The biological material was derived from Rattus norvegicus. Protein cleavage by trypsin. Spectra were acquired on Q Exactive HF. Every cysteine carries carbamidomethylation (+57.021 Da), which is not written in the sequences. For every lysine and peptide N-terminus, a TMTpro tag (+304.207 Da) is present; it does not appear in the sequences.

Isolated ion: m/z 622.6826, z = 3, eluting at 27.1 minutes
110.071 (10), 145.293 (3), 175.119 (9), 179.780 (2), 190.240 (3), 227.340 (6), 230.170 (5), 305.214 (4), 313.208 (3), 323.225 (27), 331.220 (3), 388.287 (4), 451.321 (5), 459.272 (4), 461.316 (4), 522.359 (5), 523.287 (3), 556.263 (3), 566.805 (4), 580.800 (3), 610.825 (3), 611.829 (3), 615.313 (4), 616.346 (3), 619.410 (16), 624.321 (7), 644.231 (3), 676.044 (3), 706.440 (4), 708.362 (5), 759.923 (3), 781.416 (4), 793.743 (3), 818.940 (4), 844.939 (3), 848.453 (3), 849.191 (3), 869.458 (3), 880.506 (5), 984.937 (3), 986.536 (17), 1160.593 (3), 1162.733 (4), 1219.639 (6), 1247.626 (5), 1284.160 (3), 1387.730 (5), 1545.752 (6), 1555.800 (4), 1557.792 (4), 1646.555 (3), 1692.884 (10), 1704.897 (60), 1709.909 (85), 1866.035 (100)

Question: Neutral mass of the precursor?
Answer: In daltons, 1865.026, from (m/z − 1.00728) × 3.

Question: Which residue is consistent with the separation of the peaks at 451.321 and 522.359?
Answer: Observed 71.038, residue mass 71.037, matched to alanine (A).

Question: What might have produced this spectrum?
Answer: RPGQQDSSSPAK (firm, 99%)

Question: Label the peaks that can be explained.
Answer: parent 1866.035 | b6 986.536 | y3 619.410 | b9 2+ 624.321 | a9 1219.639 | b9 1247.626 | y1 451.321 | b11 2+ 708.362 | y11-H2O 1387.730 | y2 522.359 | y6 880.506 | b1 461.316 | b9-H2O 2+ 615.313 | whole tag 305.214 | y4 706.440 | b8 1160.593 | b8 2+ 580.800

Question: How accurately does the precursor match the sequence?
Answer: Using the theoretical m/z of 622.6823, one obtains an error of +0.4 ppm.

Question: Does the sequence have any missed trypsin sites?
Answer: Zero.

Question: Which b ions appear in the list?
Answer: b1, b6, b8, b9 and b11.

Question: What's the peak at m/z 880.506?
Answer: mz=880.506; ion=y6; description=the last 6 residues (SSSPAK), charge 1+